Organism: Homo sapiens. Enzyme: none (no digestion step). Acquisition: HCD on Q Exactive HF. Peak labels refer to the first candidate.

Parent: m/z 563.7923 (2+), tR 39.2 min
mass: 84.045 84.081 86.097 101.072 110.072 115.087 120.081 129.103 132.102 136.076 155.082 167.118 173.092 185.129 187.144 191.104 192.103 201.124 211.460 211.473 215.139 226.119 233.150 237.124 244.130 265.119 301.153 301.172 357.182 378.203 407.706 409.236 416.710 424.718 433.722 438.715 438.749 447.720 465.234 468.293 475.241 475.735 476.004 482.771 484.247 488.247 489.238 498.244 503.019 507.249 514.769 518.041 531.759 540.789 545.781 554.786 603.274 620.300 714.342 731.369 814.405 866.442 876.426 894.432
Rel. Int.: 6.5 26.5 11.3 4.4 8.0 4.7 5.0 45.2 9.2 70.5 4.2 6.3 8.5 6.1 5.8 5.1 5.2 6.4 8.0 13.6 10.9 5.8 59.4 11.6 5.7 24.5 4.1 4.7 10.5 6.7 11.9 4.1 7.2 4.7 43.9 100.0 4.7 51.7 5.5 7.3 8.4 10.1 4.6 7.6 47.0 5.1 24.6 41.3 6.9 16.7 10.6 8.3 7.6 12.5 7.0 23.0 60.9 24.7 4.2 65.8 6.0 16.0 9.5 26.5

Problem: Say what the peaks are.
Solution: y(1) +L 132.10; y(2) +T 233.15; b(4) 488.25; b(5) +D 603.27; b(6) +K 731.37; b(7) +Y 894.43; b(7)++ 447.72; b(8)++ +T 498.24; y(2)-H2O 215.14; y(3)-H2O 378.20; b(6)-NH3 714.34; b(6)-H2O++ 357.18; b(7)-H2O 876.43; b(7)-H2O++ 438.72; b(8)-H2O++ 489.24; a(7) 866.44; precursor-H2O++ 554.79; int YT-CO 237.12; int DK 244.13; int YT 265.12; Imm-E-H2O 84.05; Imm-K-NH3 84.08; Imm-L/I 86.10; Imm-Y 136.08

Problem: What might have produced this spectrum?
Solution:
1. RETTDKYTL	99%

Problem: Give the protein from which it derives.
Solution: Protocadherin Fat 1 (FAT1, Q14517), residues 782 to 790.

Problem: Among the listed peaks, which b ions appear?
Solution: b4, b5, b6, b7 and b8.